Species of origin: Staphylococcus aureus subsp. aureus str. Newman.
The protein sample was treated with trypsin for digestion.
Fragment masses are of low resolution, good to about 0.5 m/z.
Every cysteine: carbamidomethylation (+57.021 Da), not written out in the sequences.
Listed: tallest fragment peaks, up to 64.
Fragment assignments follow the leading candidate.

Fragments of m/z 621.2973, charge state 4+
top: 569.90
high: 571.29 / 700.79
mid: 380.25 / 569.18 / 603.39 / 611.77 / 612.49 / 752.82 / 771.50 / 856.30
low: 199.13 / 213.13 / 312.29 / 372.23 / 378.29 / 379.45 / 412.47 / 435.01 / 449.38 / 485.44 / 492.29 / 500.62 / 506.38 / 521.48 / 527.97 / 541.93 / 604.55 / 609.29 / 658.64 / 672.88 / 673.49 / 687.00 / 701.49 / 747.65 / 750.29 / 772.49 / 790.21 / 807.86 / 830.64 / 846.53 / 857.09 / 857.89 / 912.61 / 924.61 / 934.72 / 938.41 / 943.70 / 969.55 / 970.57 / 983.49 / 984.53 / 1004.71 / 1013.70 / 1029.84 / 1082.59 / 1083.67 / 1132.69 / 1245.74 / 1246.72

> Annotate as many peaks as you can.
y6 at 752.82 | y8(2+) +CE at 521.48 | y9(2+) +P at 569.90 | y11(2+) +YV at 700.79 | y12(2+) +V at 750.29 | y13(2+) +D at 807.86 | y14(3+) +P at 571.29 | y15(3+) +L at 609.29 | y18(3+) +MHF at 747.65 | b6 at 771.50 | b7(2+) +P at 435.01 | b8 +D at 983.49 | b9 +V at 1082.59 | b9(2+) at 541.93 | b10 +Y at 1245.74 | b11(2+) +V at 672.88 | y15-H2O(3+) at 603.39 | b6+i at 772.49 | b8+i at 984.53 | b9+i at 1083.67 | b10+i at 1246.72

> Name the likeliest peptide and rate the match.
IEMHFLPDVYVPCEVCDGK[Label:13C(6)15N(2)]R[Label:13C(6)15N(4)] (0.99)

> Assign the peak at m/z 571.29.
The peak at m/z 571.29 comes from y14(3+), that is, the last 14 residues (PDVYVPCEVCDGKR), charge 3+.